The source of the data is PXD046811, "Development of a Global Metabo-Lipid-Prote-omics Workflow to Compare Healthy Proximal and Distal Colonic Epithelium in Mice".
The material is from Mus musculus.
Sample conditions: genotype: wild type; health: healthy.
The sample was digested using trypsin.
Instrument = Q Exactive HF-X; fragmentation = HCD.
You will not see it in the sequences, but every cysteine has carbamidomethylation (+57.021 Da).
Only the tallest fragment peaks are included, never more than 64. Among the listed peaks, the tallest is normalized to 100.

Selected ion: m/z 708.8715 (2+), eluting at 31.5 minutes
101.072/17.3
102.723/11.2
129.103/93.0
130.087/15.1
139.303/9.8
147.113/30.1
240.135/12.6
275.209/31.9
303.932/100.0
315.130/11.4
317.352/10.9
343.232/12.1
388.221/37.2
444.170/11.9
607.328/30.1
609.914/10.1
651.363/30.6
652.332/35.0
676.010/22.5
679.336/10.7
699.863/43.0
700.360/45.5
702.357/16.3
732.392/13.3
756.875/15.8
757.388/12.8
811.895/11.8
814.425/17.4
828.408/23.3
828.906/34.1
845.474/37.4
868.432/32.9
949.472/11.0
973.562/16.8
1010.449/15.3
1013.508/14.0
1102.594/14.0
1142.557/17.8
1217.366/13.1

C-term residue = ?
Residue: lysine (K).

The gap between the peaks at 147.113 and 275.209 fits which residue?
Gap 128.096: lysine (K), residue mass 128.095.

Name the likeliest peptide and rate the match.
DAQEKLEQAEKK [99%]

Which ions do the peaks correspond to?
immonium Q = 101.072, y1-H2O = 129.103, y1-NH3 = 130.087, y1 = 147.113, y2 = 275.209, b3 = 315.130, b4 = 444.170, y10-NH3++ = 607.328, y11++ = 651.363, precursor-H2O++ = 699.863, precursor-NH3++ = 700.360, y6 = 732.392, y7 = 845.474, y8 = 973.562, b9 = 1013.508, y9 = 1102.594

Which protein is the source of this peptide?
Tropomyosin beta chain (Tpm2, P58774), residues 66 to 77.

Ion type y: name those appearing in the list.
y1, y2, y6, y7, y8, y9 and y11.